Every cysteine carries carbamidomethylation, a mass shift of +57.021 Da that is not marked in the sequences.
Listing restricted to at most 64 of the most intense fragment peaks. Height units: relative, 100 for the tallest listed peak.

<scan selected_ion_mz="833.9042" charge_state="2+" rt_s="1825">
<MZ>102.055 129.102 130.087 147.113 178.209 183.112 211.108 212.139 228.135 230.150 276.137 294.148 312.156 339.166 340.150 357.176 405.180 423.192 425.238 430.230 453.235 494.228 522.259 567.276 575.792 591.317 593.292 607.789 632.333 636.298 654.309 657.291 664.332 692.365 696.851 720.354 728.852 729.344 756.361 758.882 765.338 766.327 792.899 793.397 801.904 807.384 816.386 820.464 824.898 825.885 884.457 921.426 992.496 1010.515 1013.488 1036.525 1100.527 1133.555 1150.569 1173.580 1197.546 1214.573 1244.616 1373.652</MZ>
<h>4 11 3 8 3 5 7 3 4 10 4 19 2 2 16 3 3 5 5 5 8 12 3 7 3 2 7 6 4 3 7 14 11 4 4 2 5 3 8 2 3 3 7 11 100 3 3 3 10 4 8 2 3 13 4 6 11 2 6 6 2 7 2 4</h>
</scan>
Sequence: [-17.0265]-QVELNSEKVYAEM[+15.9949]K (near certain)
Monoisotopic mass: 1665.7920 Da; Precursor error: +1.1 ppm; Explained intensity: 90%; Cleavages seen: 12 of 13; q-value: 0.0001; Observed mass: 1665.794 Da; Residues whose order the peaks leave open: Q1-V2
Fragment matches: parent-64^2 (801.90) | y2 (294.15) | b3 (340.15) | y5 (657.29) | b9 (1010.52) | y4 (494.23) | y1-18 (129.10) | y11^2 (664.33) | y9 (1100.53) | parent-18^2 (824.90) | y2-64 (230.15) | y1 (147.11) | y6 (756.36) | y7 (884.46) | b4 (453.24) | y10 (1214.57) | y5-64 (593.29) | b5 (567.28) | b6 (654.31) | b2 (211.11) | y10^2 (607.79) | b10 (1173.58) | y10-64 (1150.57) | y9-64 (1036.53) | y3 (423.19) | y12^2 (728.85) | y4-64 (430.23) | a4 (425.24) | a2 (183.11) | imm. E (102.06) | internal LN (228.14) | b12 (1373.65) | y8 (1013.49) | y11-64^2 (632.33) | y12-64^2 (696.85) | y6-64 (692.37) | y2-18 (276.14) | y3-18 (405.18) | b6-18 (636.30) | b7-18 (765.34) | internal ELN (357.18) | y7-64 (820.46) | b9-18 (992.50) | b7-17 (766.33) | y10-64^2 (575.79) | y12^2 isotope (729.34) | y1-17 (130.09) | a3 (312.16) | b11 (1244.62) | internal ELN-18 (339.17) | y10-17 (1197.55)

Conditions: Sample conditions: run type: standard; material: synthetic tryptic peptide pool. Tandem mass spectra were obtained on Orbitrap Fusion ETD by means of HCD fragmentation. Material: synthetic peptides.